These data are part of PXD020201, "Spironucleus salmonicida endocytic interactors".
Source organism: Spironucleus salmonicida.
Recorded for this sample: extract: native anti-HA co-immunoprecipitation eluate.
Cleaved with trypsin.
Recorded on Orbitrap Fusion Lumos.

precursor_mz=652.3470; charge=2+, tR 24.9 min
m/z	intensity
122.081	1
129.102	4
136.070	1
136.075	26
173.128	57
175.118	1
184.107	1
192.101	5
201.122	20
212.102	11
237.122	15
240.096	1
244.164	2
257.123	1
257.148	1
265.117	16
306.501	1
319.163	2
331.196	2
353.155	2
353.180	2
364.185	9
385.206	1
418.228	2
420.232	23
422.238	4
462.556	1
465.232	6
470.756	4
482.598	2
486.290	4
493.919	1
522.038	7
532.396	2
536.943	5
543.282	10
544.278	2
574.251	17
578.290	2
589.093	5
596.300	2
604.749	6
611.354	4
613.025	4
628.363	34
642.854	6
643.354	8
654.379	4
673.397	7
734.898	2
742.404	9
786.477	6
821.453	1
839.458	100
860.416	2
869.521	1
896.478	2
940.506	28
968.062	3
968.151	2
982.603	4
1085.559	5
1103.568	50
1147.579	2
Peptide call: SIYTPNPLSSPK
Confidence: very strong
Lower-ranked matches: -
Molecular formula: C59H94N14O19; Precursor error: -1.9 ppm; Intensity explained: 78%; Bond coverage: 8 of 11; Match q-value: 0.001; Protein match: Uncharacterized protein (SS50377_11166, V6LVD3); Location: 242-253; Taxon: Spironucleus salmonicida
Peak annotations: {"y1-H2O": 129.102, "immonium Y": 136.075, "a2": 173.128, "int(PN-CO)": 184.107, "b2": 201.122, "int(PN)": 212.102, "int(YT-CO)": 237.122, "y2": 244.164, "int(YT)": 265.117, "y3": 331.196, "b3": 364.185, "int(PLSS)": 385.206, "y4": 418.228, "y8(2+)": 420.232, "int(PNPL)": 422.238, "b4": 465.232, "y9(2+)": 470.756, "y10-H2O(2+)": 543.282, "b5-H2O": 544.278, "int(PNPLSS)": 596.300, "y6": 628.363, "y7": 742.404, "y8-H2O": 821.453, "y8": 839.458, "y9": 940.506, "y10-H2O": 1085.559, "y10": 1103.568}